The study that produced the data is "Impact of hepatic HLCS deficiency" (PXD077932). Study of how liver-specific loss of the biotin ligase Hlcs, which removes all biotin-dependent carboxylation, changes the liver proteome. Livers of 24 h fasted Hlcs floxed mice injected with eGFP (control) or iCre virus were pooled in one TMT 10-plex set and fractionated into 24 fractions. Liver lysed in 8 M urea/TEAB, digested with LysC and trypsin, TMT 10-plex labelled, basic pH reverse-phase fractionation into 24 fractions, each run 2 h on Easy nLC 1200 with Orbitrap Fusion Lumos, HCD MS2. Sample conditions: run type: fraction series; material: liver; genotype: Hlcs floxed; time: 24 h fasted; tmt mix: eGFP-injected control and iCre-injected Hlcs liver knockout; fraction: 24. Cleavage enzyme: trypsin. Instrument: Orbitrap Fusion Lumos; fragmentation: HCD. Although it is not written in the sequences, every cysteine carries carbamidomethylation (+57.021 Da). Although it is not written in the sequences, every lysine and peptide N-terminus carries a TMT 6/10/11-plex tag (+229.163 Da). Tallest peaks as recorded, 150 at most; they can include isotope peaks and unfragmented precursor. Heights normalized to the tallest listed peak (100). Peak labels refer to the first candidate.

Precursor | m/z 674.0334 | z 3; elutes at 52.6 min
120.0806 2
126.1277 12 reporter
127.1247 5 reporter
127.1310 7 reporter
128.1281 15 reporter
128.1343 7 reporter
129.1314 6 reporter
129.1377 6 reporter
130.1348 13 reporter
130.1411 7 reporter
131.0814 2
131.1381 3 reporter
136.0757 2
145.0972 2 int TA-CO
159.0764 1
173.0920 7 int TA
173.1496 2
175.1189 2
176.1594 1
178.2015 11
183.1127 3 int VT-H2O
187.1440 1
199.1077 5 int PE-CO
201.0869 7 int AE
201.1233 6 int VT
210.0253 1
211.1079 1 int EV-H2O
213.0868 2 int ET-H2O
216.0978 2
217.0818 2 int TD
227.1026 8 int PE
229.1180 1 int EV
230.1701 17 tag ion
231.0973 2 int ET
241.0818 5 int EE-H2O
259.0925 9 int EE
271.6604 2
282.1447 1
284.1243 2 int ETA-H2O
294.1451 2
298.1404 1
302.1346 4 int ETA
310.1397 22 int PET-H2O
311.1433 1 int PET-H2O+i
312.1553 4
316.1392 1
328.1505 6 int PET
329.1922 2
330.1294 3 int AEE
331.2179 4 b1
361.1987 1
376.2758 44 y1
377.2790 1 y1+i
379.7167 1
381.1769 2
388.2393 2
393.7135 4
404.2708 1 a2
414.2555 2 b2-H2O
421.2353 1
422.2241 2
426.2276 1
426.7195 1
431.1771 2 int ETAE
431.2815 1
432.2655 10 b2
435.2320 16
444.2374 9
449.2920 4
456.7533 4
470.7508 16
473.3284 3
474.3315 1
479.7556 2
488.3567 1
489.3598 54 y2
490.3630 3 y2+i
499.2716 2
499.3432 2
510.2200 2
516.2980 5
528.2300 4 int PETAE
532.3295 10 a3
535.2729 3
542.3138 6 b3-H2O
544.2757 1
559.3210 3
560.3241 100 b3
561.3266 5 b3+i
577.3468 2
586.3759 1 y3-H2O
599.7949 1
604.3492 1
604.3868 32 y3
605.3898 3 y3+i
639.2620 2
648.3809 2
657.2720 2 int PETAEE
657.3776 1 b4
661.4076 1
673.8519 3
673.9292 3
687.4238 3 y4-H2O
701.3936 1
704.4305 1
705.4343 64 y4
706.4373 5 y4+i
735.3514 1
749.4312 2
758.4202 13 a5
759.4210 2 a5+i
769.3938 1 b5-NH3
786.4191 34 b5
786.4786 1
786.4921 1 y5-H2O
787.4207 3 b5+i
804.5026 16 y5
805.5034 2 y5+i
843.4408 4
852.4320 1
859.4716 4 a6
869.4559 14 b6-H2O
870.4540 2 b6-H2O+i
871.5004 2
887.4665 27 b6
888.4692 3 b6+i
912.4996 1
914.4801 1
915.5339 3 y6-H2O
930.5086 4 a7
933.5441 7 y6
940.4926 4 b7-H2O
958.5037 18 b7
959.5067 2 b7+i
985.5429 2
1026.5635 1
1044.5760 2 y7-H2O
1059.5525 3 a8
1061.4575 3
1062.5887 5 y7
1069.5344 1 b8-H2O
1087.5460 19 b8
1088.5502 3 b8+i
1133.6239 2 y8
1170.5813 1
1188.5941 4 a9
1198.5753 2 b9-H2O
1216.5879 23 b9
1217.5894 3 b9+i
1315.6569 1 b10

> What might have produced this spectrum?
TTQPETAEEVTDLK, probability 99%

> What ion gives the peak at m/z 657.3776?
m/z 657.3776 corresponds to b4, i.e. the first 4 residues (TTQP), charge 1+.

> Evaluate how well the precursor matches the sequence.
theoretical_mz=674.0332; error=+0.3 ppm.

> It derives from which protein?
Shootin-1 (Shtn1, Q8K2Q9), residues 393 to 406.